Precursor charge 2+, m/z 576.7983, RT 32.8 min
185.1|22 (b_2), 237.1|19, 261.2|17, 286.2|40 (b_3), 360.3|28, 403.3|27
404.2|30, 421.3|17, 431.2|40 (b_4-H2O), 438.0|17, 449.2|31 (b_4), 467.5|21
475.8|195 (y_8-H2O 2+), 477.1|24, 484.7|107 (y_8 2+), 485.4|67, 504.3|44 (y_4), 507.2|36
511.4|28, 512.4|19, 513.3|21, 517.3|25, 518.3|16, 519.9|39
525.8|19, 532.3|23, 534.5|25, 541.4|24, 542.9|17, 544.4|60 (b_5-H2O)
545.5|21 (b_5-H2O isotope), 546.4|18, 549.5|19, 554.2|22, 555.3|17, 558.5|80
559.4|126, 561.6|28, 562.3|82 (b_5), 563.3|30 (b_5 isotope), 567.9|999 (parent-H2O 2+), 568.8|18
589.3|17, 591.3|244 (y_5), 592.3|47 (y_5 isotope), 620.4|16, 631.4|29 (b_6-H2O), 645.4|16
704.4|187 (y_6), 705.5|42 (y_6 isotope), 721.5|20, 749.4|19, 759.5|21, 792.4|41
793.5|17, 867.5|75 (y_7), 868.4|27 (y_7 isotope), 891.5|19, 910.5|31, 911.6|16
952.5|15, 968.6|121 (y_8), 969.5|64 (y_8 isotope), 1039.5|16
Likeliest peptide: LATYLSNNEK
Estimated probability: 99%
Mods: none | Monoisotopic mass: 1151.5823 Da | Intensity explained: 69% | Cleavages seen: 5 of 9 | Neutral mass: 1151.582 Da

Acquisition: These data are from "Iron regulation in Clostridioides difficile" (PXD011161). Species sampled: Clostridioides difficile 050-P50-2011. The sample: material: cells (cytoplasmic proteome); genotype: wild type; treatment: high iron; dose: 15 µM iron; time: exponential growth phase; medium: Clostridium difficile minimal medium (CDMM). The digest was prepared with trypsin. Fragmentation: CID; instrument: LTQ Orbitrap Elite. Fragment tolerance: 0.5 m/z.